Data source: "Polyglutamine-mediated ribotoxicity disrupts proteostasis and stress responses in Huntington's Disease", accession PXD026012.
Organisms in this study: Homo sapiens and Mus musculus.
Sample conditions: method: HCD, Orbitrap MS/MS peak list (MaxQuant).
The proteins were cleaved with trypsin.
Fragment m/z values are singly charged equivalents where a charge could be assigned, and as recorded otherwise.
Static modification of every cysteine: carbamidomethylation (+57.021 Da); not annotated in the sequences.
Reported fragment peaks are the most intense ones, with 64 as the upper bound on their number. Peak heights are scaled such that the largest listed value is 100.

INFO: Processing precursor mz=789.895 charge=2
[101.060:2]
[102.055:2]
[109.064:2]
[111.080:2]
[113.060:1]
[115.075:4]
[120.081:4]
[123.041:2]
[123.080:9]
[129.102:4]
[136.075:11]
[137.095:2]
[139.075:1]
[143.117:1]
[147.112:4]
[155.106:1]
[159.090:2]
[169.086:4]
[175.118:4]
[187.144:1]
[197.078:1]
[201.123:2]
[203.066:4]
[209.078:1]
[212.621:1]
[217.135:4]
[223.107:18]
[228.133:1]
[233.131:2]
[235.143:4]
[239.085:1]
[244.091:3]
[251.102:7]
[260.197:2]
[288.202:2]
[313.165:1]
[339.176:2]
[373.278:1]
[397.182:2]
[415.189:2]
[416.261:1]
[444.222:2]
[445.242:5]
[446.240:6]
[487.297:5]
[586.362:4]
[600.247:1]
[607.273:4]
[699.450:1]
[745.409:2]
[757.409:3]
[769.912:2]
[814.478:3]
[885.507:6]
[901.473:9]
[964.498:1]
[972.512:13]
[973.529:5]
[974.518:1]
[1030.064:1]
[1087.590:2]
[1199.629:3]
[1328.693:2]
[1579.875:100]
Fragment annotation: {"y1": 147.112, "y2": 260.197, "y3": 373.278, "y6": 901.473, "y7": 972.512, "y9": 1199.629, "y10": 1328.693, "b2": 251.102, "b5": 607.273, "y1-H2O": 129.102, "a2": 223.107, "internal-W(diox)IL": 445.242, "internal-NLAF": 446.240, "internal-AFYW(diox)": 600.247, "immonium E": 102.055, "immonium F": 120.081, "immonium Y": 136.075, "immonium W": 159.090}
Rank 1: SYENLAFYW(diox)ILK
ID confidence: 0.85
PTMs: dioxidation on W9; Molecular formula: C77H107N15O21; Backbone bonds with an ion: 7 of 11; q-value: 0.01; Protein: Retinoid-inducible serine carboxypeptidase (Scpep1, Q920A5); Protein's organism: Mus musculus; Precursor neutral mass: 1577.775 Da; Residues whose order the peaks leave open: S1-Y2, N4-L5, F7-W9